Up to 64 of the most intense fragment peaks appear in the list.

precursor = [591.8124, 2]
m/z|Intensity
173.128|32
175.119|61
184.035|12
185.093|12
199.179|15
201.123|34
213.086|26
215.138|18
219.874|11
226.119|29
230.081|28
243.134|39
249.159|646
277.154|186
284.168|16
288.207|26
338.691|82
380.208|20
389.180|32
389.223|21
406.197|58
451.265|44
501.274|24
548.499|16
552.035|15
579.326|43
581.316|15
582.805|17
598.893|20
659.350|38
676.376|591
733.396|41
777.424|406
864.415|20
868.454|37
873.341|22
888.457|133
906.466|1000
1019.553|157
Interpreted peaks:
mz,ion
175.119,y1+ +R
451.265,y3+ +YL
579.326,y4+ +Q
676.376,y5+ +P
338.691,y5++
777.424,y6+ +T
906.466,y7+ +E
1019.553,y8+ +L
277.154,b2+ +YL
406.197,b3+ +E
659.350,y5-NH3+
380.208,y6-H2O++
888.457,y7-H2O+
501.274,y8-H2O++
249.159,a2+
582.805,precursor-H2O++
215.138,int LE-CO
226.119,int PQ
243.134,int LE
389.180,int PQY
Assignment: YLETPQYLR
Estimated probability: 99%
Modifications: none
Precursor mass error: +1.8 ppm
Bond coverage: 7 of 8
Order not shown by the fragments: Y7-L8

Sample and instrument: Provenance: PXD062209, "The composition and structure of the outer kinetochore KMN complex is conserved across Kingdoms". The sample was obtained from Arabidopsis thaliana. Sample conditions: material: cell suspension culture; extract: GSrhino affinity purification, on-bead digest. Proteins were proteolysed with trypsin. Data acquired on Q Exactive.